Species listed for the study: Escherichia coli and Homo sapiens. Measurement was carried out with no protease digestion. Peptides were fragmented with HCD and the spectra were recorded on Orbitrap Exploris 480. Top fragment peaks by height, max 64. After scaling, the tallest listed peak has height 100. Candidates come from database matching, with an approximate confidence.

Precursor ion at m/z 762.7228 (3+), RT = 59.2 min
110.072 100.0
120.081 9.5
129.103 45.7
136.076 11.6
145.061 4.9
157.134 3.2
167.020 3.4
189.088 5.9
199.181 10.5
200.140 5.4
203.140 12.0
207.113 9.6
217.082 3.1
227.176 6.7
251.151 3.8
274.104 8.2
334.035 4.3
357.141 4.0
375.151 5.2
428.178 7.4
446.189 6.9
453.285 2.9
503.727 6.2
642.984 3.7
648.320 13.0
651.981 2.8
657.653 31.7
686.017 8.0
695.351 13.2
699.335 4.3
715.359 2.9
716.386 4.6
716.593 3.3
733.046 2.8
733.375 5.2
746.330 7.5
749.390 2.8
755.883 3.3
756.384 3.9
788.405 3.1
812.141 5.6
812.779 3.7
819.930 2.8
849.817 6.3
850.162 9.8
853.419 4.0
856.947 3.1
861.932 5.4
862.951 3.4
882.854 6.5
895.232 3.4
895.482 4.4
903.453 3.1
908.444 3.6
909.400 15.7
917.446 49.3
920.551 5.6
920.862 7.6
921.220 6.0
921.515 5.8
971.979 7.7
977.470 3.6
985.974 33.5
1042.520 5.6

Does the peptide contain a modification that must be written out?
The answer is no.

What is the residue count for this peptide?
Peptide length = 21 residues.

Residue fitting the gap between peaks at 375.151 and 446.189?
The gap amounts to 71.038; the matching residue is alanine (A) at residue mass 71.037.

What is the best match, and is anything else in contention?
1) SGETAKGDYPLEAVRMQHLIA: 0.99

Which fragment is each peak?
110.072  Imm-H
136.076  Imm-Y
145.061  b2
199.181  int. LI-CO
200.140  int. AK
203.140  y2
227.176  int. LI
251.151  int. HL
274.104  b3
357.141  b4-H2O
375.151  b4
428.178  b5-H2O
446.189  b5
453.285  y4
503.727  b10 2+
695.351  y6-NH3
746.330  b8
819.930  y14-NH3 2+
853.419  b16 2+
856.947  y15 2+
908.444  b17-H2O 2+
909.400  b9
917.446  b17 2+
977.470  b18-NH3 2+
985.974  b18 2+
1042.520  b19 2+

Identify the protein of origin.
Pyruvate kinase PKM (PKM, P14618, Homo sapiens), residues 362 to 382.

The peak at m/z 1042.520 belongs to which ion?
m/z 1042.520 is assigned as b19 2+, that is, the first 19 residues (SGETAKGDYPLEAVRMQHL), charge 2+.

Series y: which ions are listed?
y2, y4 and y15.